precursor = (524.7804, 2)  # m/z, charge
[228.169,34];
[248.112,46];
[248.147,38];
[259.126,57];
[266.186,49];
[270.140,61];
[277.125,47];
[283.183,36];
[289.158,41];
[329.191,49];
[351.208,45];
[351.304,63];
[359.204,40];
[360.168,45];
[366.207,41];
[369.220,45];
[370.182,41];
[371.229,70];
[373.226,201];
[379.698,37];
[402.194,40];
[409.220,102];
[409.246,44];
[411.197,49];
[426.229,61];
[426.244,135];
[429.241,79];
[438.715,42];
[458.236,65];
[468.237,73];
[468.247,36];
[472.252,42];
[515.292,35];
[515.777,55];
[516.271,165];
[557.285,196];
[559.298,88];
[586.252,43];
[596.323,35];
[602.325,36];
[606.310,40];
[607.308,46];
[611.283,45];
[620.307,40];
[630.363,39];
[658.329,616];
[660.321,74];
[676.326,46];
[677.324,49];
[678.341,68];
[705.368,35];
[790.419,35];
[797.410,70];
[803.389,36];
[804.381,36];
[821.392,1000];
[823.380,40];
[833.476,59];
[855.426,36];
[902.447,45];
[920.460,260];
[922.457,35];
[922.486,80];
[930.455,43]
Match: KVYTMGPPR, 0.99
Formula: C47H77N13O12S | Calculated mass: 1047.5535 Da | Error: -6.9 ppm | Matched intensity: 55% | Bond coverage: 6 of 8 | Peptide ends: one end was not made by the enzyme
Ion assignments:
ion	m/z
y7	821.392
y6	658.329
y8	920.460
b3-18	373.226
y5	557.285
precursor-17^2	516.271
y4	426.244
y4-17	409.220
precursor-18^2	515.777
y7^2	411.197
y3	369.220
y8-18	902.447
y7-18^2	402.194
y7-18	803.389
b2	228.169

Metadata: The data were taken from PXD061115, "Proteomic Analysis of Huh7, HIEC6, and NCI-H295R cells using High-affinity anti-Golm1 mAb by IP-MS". The sample originates from Homo sapiens. Experimental condition: strain: NCI-H295R; treatment: control IgG pull-down; extract: immunoprecipitation. Enzyme: trypsin. Spectrometer: Bruker Daltonics timsTOF series.